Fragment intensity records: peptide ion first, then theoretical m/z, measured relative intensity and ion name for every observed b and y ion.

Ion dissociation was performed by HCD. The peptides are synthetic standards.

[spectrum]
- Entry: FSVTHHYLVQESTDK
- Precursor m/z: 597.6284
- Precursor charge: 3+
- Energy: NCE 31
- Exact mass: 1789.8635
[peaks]
1. mz:147.1128 ab:1.000 y1
2. mz:225.6134 ab:0.085 y4++
3. mz:235.1077 ab:0.337 b2
4. mz:262.1397 ab:0.292 y2
5. mz:354.1639 ab:0.114 y6++
6. mz:363.1874 ab:0.349 y3
7. mz:436.7061 ab:0.069 b7++
8. mz:450.2195 ab:0.361 y4
9. mz:493.2481 ab:0.195 b8++
10. mz:542.7823 ab:0.204 b9++
11. mz:572.2827 ab:0.028 b5
12. mz:579.2620 ab:0.592 y5
13. mz:606.8116 ab:0.072 b10++
14. mz:610.3013 ab:0.249 y10++
15. mz:671.3329 ab:0.135 b11++
16. mz:678.8307 ab:0.135 y11++
17. mz:707.3206 ab:0.382 y6
18. mz:709.3416 ab:0.098 b6
19. mz:765.3728 ab:0.201 b13++
20. mz:778.8888 ab:0.662 y13++
21. mz:806.3890 ab:0.624 y7
22. mz:822.4048 ab:0.885 y14++
23. mz:872.4050 ab:0.198 b7
24. mz:919.4731 ab:0.192 y8
25. mz:985.4890 ab:0.161 b8
26. mz:1082.5364 ab:0.545 y9
27. mz:1084.5575 ab:0.043 b9
28. mz:1219.5953 ab:0.070 y10

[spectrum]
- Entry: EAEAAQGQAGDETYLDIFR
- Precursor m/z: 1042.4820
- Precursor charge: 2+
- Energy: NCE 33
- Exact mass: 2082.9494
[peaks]
1. mz:175.1190 ab:0.588 y1
2. mz:201.0870 ab:1.000 b2
3. mz:322.1874 ab:0.414 y2
4. mz:330.1296 ab:0.425 b3
5. mz:401.1667 ab:0.269 b4
6. mz:435.2714 ab:0.848 y3
7. mz:472.2038 ab:0.203 b5
8. mz:550.2984 ab:0.321 y4
9. mz:657.2839 ab:0.103 b7
10. mz:663.3824 ab:0.150 y5
11. mz:826.4457 ab:0.148 y6
12. mz:927.4935 ab:0.207 y7
13. mz:1056.5360 ab:0.307 y8
14. mz:1171.5630 ab:0.114 y9
15. mz:1228.5845 ab:0.748 y10
16. mz:1299.6216 ab:0.695 y11
17. mz:1427.6802 ab:0.168 y12
18. mz:1484.7015 ab:0.235 y13

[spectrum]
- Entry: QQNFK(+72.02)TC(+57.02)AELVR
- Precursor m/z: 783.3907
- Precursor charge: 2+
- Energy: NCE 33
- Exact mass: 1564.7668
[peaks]
1. mz:175.1190 ab:1.000 y1
2. mz:257.1244 ab:0.480 b2
3. mz:274.1874 ab:0.260 y2
4. mz:371.1674 ab:0.186 b3
5. mz:387.2714 ab:0.569 y3
6. mz:516.3140 ab:0.262 y4
7. mz:518.2358 ab:0.135 b4
8. mz:587.3511 ab:0.444 y5
9. mz:718.3519 ab:0.171 b5

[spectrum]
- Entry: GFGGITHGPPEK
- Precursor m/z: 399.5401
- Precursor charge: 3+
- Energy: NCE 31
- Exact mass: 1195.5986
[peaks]
1. mz:147.1128 ab:0.574 y1
2. mz:187.1077 ab:0.018 y3++
3. mz:205.0972 ab:0.195 b2
4. mz:262.1186 ab:0.022 b3
5. mz:276.1554 ab:0.094 y2
6. mz:332.6743 ab:0.092 y6++
7. mz:373.2082 ab:0.145 y3
8. mz:383.1981 ab:0.319 y7++
9. mz:432.2242 ab:0.029 b5
10. mz:439.7402 ab:0.020 y8++
11. mz:468.2509 ab:0.198 y9++
12. mz:470.2609 ab:0.194 y4
13. mz:496.7616 ab:1.000 y10++
14. mz:527.2824 ab:0.316 y5
15. mz:533.2719 ab:0.005 b6
16. mz:570.2958 ab:0.177 y11++
17. mz:664.3413 ab:0.190 y6
18. mz:727.3522 ab:0.005 b8
19. mz:765.3890 ab:0.169 y7

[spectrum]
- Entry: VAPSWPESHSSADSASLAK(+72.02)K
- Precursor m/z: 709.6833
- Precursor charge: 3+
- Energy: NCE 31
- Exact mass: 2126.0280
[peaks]
1. mz:147.1128 ab:0.516 y1
2. mz:171.1128 ab:0.716 b2
3. mz:266.1787 ab:0.079 y4++
4. mz:268.1656 ab:0.107 b3
5. mz:347.2289 ab:0.174 y2
6. mz:418.2660 ab:0.299 y3
7. mz:496.2352 ab:0.287 b9++
8. mz:531.3501 ab:0.144 y4
9. mz:568.7933 ab:0.041 y11++
10. mz:618.3821 ab:0.261 y5
11. mz:637.3228 ab:0.264 y12++
12. mz:638.3297 ab:0.029 b6
13. mz:689.4192 ab:0.012 y6
14. mz:745.3601 ab:0.133 y14++
15. mz:776.4512 ab:0.230 y7
16. mz:793.8865 ab:1.000 y15++
17. mz:886.9261 ab:0.329 y16++
18. mz:891.4782 ab:0.260 y8
19. mz:930.4421 ab:0.529 y17++
20. mz:978.9685 ab:0.267 y18++
21. mz:1014.4871 ab:0.075 y19++
22. mz:1049.5474 ab:0.075 y10
23. mz:1136.5793 ab:0.094 y11
24. mz:1360.6703 ab:0.091 y13
25. mz:1438.6233 ab:0.039 b14

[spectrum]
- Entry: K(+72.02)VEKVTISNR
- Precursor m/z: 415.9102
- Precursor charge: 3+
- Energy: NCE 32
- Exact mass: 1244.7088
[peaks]
1. mz:175.1190 ab:0.173 y1
2. mz:188.6006 ab:0.012 y3++
3. mz:245.1426 ab:0.032 y4++
4. mz:279.1683 ab:0.138 b4++
5. mz:289.1619 ab:0.081 y2
6. mz:295.6665 ab:0.012 y5++
7. mz:300.1918 ab:0.019 b2
8. mz:328.7025 ab:0.006 b5++
9. mz:376.1939 ab:1.000 y3
10. mz:379.2263 ab:0.206 b6++
11. mz:429.2344 ab:0.121 b3
12. mz:435.7684 ab:0.001 b7++
13. mz:479.2844 ab:0.005 b8++
14. mz:489.2780 ab:0.673 y4
15. mz:523.3036 ab:0.003 y9++
16. mz:557.3293 ab:0.377 b4
17. mz:590.3256 ab:0.634 y5
18. mz:656.3978 ab:0.203 b5
19. mz:689.3940 ab:0.040 y6
20. mz:757.4454 ab:0.120 b6
21. mz:870.5295 ab:0.005 b7

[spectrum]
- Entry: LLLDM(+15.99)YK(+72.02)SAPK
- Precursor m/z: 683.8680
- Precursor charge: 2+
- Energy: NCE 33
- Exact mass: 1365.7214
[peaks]
1. mz:147.1128 ab:1.000 y1
2. mz:227.1754 ab:0.854 b2
3. mz:244.1656 ab:0.506 y2
4. mz:402.2347 ab:0.282 y4
5. mz:765.4141 ab:0.288 y6
6. mz:912.4495 ab:0.178 y7
7. mz:965.5012 ab:0.152 b7
8. mz:1027.4764 ab:0.438 y8
9. mz:1140.5605 ab:0.399 y9

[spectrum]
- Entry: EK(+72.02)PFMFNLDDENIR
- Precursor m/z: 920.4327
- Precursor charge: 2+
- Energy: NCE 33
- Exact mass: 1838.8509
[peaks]
1. mz:175.1190 ab:1.000 y1
2. mz:288.2030 ab:0.231 y2
3. mz:330.1660 ab:0.615 b2
4. mz:402.2459 ab:0.219 y3
5. mz:427.2187 ab:0.127 b3
6. mz:531.2885 ab:0.463 y4
7. mz:646.3155 ab:0.478 y5
8. mz:761.3424 ab:0.603 y6
9. mz:874.4265 ab:0.330 y7
10. mz:988.4694 ab:0.597 y8
11. mz:1135.5378 ab:0.794 y9
12. mz:1266.5784 ab:0.587 y10
13. mz:1510.6995 ab:0.581 y12

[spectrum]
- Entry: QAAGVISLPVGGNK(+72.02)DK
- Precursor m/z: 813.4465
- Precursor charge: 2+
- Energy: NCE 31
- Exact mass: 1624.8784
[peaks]
1. mz:147.1128 ab:0.169 y1
2. mz:200.1030 ab:0.387 b2
3. mz:262.1397 ab:0.140 y2
4. mz:271.1401 ab:0.140 b3
5. mz:328.1616 ab:0.127 b4
6. mz:427.2299 ab:0.258 b5
7. mz:443.7351 ab:0.011 y8++
8. mz:462.2558 ab:0.078 y3
9. mz:540.3140 ab:0.060 b6
10. mz:576.2988 ab:0.046 y4
11. mz:627.3461 ab:0.041 b7
12. mz:633.3203 ab:0.050 y5
13. mz:649.8694 ab:0.018 y12++
14. mz:690.3417 ab:0.148 y6
15. mz:740.4301 ab:0.010 b8
16. mz:789.4101 ab:0.017 y7
17. mz:886.4629 ab:1.000 y8
18. mz:936.5513 ab:0.010 b10
19. mz:999.5469 ab:0.211 y9
20. mz:1086.5790 ab:0.330 y10
21. mz:1164.6372 ab:0.024 b13
22. mz:1199.6631 ab:0.298 y11
23. mz:1298.7314 ab:0.005 y12
24. mz:1355.7529 ab:0.080 y13
25. mz:1364.7533 ab:0.007 b14
26. mz:1426.7900 ab:0.056 y14
27. mz:1497.8271 ab:0.016 y15

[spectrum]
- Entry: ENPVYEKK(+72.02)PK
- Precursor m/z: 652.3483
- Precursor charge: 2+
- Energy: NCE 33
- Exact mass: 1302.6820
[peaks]
1. mz:147.1128 ab:0.350 y1
2. mz:244.0928 ab:0.354 b2
3. mz:244.1656 ab:0.419 y2
4. mz:341.1456 ab:0.152 b3
5. mz:432.7449 ab:0.067 y6++
6. mz:444.2816 ab:0.407 y3
7. mz:530.8055 ab:0.845 y8++
8. mz:572.3766 ab:0.147 y4
9. mz:701.4192 ab:0.281 y5
10. mz:732.3199 ab:0.095 b6
11. mz:864.4825 ab:1.000 y6
12. mz:963.5510 ab:0.203 y7
13. mz:1060.6038 ab:0.394 y8

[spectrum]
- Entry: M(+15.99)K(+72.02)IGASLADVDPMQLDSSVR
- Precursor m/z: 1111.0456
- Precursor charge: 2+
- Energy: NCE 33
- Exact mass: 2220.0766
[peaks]
1. mz:175.1190 ab:0.190 y1
2. mz:348.1588 ab:0.491 b2
3. mz:448.2514 ab:0.206 y4
4. mz:461.2428 ab:0.225 b3
5. mz:804.4210 ab:0.071 y7
6. mz:1032.5143 ab:1.000 y9
7. mz:1147.5413 ab:0.135 y10
8. mz:1246.6096 ab:0.183 y11
9. mz:1361.6366 ab:0.144 y12
10. mz:1432.6737 ab:0.196 y13
11. mz:1545.7288 ab:0.077 b14
12. mz:1545.7577 ab:0.077 y14
13. mz:1632.7898 ab:0.115 y15
14. mz:1760.8484 ab:0.145 y17